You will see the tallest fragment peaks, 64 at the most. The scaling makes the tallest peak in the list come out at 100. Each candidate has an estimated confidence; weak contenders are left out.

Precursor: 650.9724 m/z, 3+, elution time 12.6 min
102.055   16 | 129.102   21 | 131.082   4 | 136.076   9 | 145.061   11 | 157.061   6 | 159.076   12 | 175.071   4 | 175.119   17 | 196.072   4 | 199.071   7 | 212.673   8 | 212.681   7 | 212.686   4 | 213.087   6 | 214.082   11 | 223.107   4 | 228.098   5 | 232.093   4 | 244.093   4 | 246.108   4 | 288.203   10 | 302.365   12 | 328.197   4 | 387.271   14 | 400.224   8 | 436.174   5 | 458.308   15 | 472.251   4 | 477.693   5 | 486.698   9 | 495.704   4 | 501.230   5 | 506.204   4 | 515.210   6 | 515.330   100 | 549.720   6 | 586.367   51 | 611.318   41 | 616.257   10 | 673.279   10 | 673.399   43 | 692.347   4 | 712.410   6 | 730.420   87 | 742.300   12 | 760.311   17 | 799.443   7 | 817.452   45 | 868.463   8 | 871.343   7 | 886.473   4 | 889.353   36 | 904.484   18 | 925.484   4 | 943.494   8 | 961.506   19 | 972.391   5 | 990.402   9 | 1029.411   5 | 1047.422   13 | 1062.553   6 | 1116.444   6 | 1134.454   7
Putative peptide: KNEEDGSETGSSGSAGAVLR 0.99
Molecular formula: C76H127N25O35
Intensity explained: 82%
Bonds covered: 16 of 19
From protein: Small ribosomal subunit protein uS7 (rpsG, Q5ZYP7)
Position in protein: 59-78
Taxon: Legionella pneumophila
Order not fixed by the main ion series: K1-E4
What each peak is: 175.119 -> y1 | 288.203 -> y2 | 387.271 -> y3 | 458.308 -> y4 | 515.330 -> y5 | 586.367 -> y6 | 673.399 -> y7 | 730.420 -> y8 | 817.452 -> y9 | 904.484 -> y10 | 961.506 -> y11 | 1062.553 -> y12 | 501.230 -> b4 | 616.257 -> b5 | 673.279 -> b6 | 760.311 -> b7 | 889.353 -> b8 | 990.402 -> b9 | 495.704 -> b9 2+ | 1047.422 -> b10 | 1134.454 -> b11 | 328.197 -> y7-H2O 2+ | 712.410 -> y8-H2O | 799.443 -> y9-H2O | 400.224 -> y9-H2O 2+ | 886.473 -> y10-H2O | 943.494 -> y11-H2O | 472.251 -> y11-H2O 2+ | 742.300 -> b7-H2O | 871.343 -> b8-H2O | 436.174 -> b8-H2O 2+ | 972.391 -> b9-H2O | 486.698 -> b9-H2O 2+ | 1029.411 -> b10-H2O | 515.210 -> b10-H2O 2+ | 1116.444 -> b11-H2O | 131.082 -> internal TG-CO | 145.061 -> internal GS | 157.061 -> internal SS-H2O | 159.076 -> internal TG | 175.071 -> internal SS | 214.082 -> internal GSS-H2O | 228.098 -> internal TGS-H2O | 232.093 -> internal GSS | 244.093 -> internal NE | 246.108 -> internal TGS | 102.055 -> imm E

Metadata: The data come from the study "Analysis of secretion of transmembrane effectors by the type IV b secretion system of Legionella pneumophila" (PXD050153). Species of origin: Legionella pneumophila. Cleavage enzyme: trypsin. Instrument = Q Exactive; fragmentation = HCD.